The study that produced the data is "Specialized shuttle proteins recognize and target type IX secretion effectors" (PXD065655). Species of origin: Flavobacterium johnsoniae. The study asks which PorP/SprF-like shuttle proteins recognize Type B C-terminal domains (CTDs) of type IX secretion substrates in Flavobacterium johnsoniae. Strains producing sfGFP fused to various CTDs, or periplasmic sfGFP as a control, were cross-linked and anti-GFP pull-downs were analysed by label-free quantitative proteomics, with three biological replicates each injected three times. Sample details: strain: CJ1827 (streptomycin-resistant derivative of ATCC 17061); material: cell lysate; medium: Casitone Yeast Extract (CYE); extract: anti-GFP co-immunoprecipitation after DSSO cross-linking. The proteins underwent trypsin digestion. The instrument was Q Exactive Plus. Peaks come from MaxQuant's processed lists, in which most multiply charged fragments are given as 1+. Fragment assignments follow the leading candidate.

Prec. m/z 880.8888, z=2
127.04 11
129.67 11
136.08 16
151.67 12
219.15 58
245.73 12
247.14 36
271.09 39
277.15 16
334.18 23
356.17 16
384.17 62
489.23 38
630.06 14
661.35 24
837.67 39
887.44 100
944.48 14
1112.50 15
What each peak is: {"661.35": "y(6)", "887.44": "y(8)", "247.14": "b(2)", "334.18": "b(3)", "219.15": "a(2)", "136.08": "imm Y"}
What it could be:
* VFSYDDM(+15.99)PEGQTDLK (prob. 0.90)
Molecular formula: C76H113N17O29S
Theoretical neutral mass: 1759.7611 Da
Mass error: +1.1 ppm
Bonds covered: 4 of 14
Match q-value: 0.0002
Protein match: Glucosylceramidase (SAMN05444388_101367, A0A1M5GEC4)
Position in protein: 121-135
Organism: Flavobacterium johnsoniae
Neutral mass: 1759.763 Da